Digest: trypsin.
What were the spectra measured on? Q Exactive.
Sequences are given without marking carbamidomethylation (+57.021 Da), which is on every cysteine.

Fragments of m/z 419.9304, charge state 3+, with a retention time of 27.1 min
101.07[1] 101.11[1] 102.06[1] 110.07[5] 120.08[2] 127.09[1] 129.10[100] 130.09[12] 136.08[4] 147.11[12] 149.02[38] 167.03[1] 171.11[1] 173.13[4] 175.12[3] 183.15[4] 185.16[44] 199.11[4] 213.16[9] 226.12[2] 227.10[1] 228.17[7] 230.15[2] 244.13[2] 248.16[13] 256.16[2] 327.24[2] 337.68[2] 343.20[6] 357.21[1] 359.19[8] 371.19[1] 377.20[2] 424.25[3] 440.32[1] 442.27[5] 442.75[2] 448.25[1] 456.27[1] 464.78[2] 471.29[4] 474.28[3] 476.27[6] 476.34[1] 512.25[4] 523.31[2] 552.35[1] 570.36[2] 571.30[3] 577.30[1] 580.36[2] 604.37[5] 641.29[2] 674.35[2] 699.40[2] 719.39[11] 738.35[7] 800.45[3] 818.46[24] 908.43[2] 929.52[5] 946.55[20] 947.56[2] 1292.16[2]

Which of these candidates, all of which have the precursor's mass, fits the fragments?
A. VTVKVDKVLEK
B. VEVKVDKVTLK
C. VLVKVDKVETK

VLVKVDKVETK, candidate C. Matches among the b and y ions: 1 for A, 1 for B and 11 for C.

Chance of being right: 99%
Peak identities: 147.11 (y1+); 248.16 (y2+); 377.20 (y3+); 476.27 (y4+); 604.37 (y5+); 719.39 (y6+); 818.46 (y7+); 946.55 (y8+); 523.31 (y9++); 213.16 (b2+); 440.32 (b4+); 129.10 (y1-H2O+); 130.09 (y1-NH3+); 230.15 (y2-H2O+); 359.19 (y3-H2O+); 800.45 (y7-H2O+); 929.52 (y8-NH3+); 464.78 (y8-H2O++); 185.16 (a2+); 228.17 (internal-VK); 244.13 (internal-DK); 327.24 (internal-VKV); 343.20 (internal-KVD); 442.27 (internal-VKVD); 471.29 (internal-KVDK); 101.11 (imm(K)); 102.06 (imm(E))